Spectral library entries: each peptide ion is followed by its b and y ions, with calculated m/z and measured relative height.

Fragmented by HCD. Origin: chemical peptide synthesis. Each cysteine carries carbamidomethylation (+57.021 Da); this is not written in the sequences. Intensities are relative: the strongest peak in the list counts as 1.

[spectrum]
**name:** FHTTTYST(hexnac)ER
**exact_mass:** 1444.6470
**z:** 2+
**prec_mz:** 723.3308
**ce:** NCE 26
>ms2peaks
175.12	0.04 "y1"
285.13	1.00 "b2"
386.18	0.21 "b3"
487.23	0.03 "b4"
588.28	0.03 "b5"
608.29	0.01 "y3"
649.80	0.14 "y9++"
695.32	0.08 "y4"
751.34	0.03 "b6"
858.38	0.12 "y5"
959.43	0.13 "y6"
1060.48	0.25 "y7"
1161.53	0.78 "y8"

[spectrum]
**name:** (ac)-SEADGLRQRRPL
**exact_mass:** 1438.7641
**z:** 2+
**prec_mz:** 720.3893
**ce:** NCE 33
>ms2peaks
130.05	0.02 "b1"
229.15	0.06 "y2"
259.09	0.02 "b2"
330.13	0.02 "b3"
385.26	0.09 "y3"
413.26	0.01 "y6++"
498.31	1.00 "y8++"
502.18	0.02 "b5"
528.27	0.02 "b9++"
541.36	0.02 "y4"
555.83	0.02 "y9++"
591.35	0.12 "y10++"
606.32	0.21 "b10++"
654.84	0.10 "b11++"
669.42	0.03 "y5"
771.36	0.04 "b7"
1055.52	0.02 "b9"

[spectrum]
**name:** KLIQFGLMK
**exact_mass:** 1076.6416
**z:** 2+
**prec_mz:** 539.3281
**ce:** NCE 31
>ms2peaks
147.11	0.28 "y1"
242.19	0.14 "b2"
278.15	0.22 "y2"
344.21	0.03 "b6++"
355.27	0.09 "b3"
391.24	0.06 "y3"
448.26	0.15 "y4"
483.33	0.01 "b4"
595.33	0.30 "y5"
630.40	0.01 "b5"
687.42	0.07 "b6"
723.39	0.34 "y6"
800.50	0.22 "b7"
836.47	1.00 "y7"
931.54	0.13 "b8"
949.55	0.67 "y8"

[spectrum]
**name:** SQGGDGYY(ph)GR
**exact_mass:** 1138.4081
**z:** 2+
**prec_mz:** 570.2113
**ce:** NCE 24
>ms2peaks
216.10	0.51 "b2"
232.14	0.04 "y2"
273.12	0.08 "b3"
330.14	0.02 "b4"
445.17	0.07 "b5"
462.67	0.04 "y8++"
475.17	0.10 "y3"
526.70	0.04 "y9++"
638.23	0.05 "y4"
695.25	0.26 "y5"
810.28	0.08 "y6"
867.30	0.11 "y7"
924.32	1.00 "y8"

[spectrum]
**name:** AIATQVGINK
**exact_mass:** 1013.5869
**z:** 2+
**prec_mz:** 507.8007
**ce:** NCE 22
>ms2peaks
147.11	0.02 "y1"
185.13	0.49 "b2"
256.17	0.14 "b3"
261.16	0.09 "y2"
329.70	0.02 "y6++"
357.21	0.05 "b4"
374.24	0.03 "y3"
380.22	0.03 "y7++"
415.74	0.16 "y8++"
431.26	0.14 "y4"
472.28	0.05 "y9++"
485.27	0.03 "b5"
530.33	0.13 "y5"
584.34	0.04 "b6"
641.36	0.04 "b7"
658.39	0.11 "y6"
754.45	0.02 "b8"
759.44	0.29 "y7"
830.47	1.00 "y8"

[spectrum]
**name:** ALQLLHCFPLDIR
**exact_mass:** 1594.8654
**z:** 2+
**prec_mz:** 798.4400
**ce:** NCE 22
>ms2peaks
175.12	0.06 "y1"
288.20	1.00 "y2"
313.19	0.11 "b3"
403.23	0.02 "y3"
426.27	0.14 "b4"
516.31	0.01 "y4"
529.27	0.05 "y8++"
539.36	0.13 "b5"
585.81	0.02 "y9++"
613.37	0.10 "y5"
642.35	0.07 "y10++"
654.84	0.01 "b11++"
676.41	0.14 "b6"
706.38	0.11 "y11++"
760.44	0.09 "y6"
762.92	0.01 "y12++"
836.44	0.09 "b7"
920.47	0.17 "y7"
983.51	0.09 "b8"
1057.52	0.28 "y8"
1170.61	0.07 "y9"
1193.65	0.02 "b10"
1283.69	0.03 "y10"
1308.68	0.50 "b11"
1421.76	0.03 "b12"

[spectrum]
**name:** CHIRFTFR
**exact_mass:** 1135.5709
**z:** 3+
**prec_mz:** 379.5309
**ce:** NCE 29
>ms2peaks
175.12	0.15 "y1"
284.14	0.04 "b4++"
298.10	0.19 "b2"
322.19	0.11 "y2"
363.71	0.30 "y5++"
411.18	0.04 "b3"
420.25	1.00 "y6++"
423.24	0.14 "y3"
481.74	0.01 "b7++"
488.78	0.55 "y7++"
570.30	0.19 "y4"

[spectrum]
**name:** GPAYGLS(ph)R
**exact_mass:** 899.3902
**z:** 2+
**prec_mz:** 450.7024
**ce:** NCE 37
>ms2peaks
155.08	1.00 "b2"
175.12	0.19 "y1"
226.12	0.40 "b3"
512.22	0.01 "y4"
559.29	0.03 "b6"

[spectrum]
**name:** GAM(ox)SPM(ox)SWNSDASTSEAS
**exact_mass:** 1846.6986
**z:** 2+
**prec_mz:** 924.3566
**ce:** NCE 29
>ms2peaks
106.05	0.07 "y1"
177.09	0.14 "y2"
276.10	0.02 "b3"
306.13	0.07 "y3"
363.13	1.00 "b4"
393.16	0.08 "y4"
460.19	0.02 "b5"
494.21	0.06 "y5"
581.24	0.05 "y6"
607.22	0.23 "b6"
652.28	0.02 "y7"
694.25	0.11 "b7"
854.34	0.06 "y9"
880.33	0.22 "b8"
968.38	0.03 "y10"
994.38	0.16 "b9"
1081.41	0.08 "b10"
1196.43	0.14 "b11"
1267.47	0.24 "b12"
1354.50	0.07 "b13"
1455.55	0.03 "b14"
1485.58	0.04 "y14"

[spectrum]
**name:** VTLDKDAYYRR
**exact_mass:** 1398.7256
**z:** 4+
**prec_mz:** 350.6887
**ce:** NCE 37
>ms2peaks
175.12	0.58 "y1"
201.12	0.06 "b2"
247.65	0.02 "y3++"
329.18	0.11 "y4++"
364.70	1.00 "y5++"
422.21	0.26 "y6++"
486.26	0.63 "y7++"
494.28	0.07 "y3"
535.26	0.08 "b9++"
543.77	0.44 "y8++"
600.31	0.04 "y9++"
657.35	0.06 "y4"
728.38	0.10 "y5"
843.41	0.08 "y6"